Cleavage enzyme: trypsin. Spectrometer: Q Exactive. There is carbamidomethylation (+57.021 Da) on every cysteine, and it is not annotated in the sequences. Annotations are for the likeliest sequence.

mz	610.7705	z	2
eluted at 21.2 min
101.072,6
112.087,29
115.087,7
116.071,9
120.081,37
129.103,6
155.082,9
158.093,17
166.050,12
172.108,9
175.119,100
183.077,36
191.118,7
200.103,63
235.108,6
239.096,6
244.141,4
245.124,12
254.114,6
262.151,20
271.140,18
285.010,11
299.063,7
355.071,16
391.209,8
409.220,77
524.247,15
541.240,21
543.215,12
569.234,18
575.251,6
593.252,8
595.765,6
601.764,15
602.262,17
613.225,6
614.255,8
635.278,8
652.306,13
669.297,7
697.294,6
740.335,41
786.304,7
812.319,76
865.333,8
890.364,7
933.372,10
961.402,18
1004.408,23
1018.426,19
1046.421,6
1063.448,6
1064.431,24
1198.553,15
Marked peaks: 101.072: immonium Q; 112.087: immonium R-NH3; 120.081: immonium F; 158.093: y1-NH3; 172.108: a2; 175.119: y1; 183.077: b2-NH3; 200.103: b2; 235.108: internal-FS; 244.141: y2-H2O; 245.124: y2-NH3; 254.114: b3-NH3; 262.151: y2; 271.140: b3; 391.209: y3-H2O; 409.220: y3; 524.247: y4; 541.240: a5; 569.234: b5; 575.251: y9^2; 601.764: precursor-H2O^2; 602.262: precursor-NH3^2; 635.278: y5-NH3; 652.306: y5; 669.297: a6; 697.294: b6; 786.304: y6-NH3; 812.319: b7; 933.372: y7-NH3; 1004.408: y8-NH3; 1018.426: a9; 1046.421: b9
Putative peptide: AQAFEQDFSR, carrying a sodium ion in place of a proton (+21.982 Da) at an undetermined site
Probability: 90%
Alternatives: n/a
Measured neutral mass: 1219.526 Da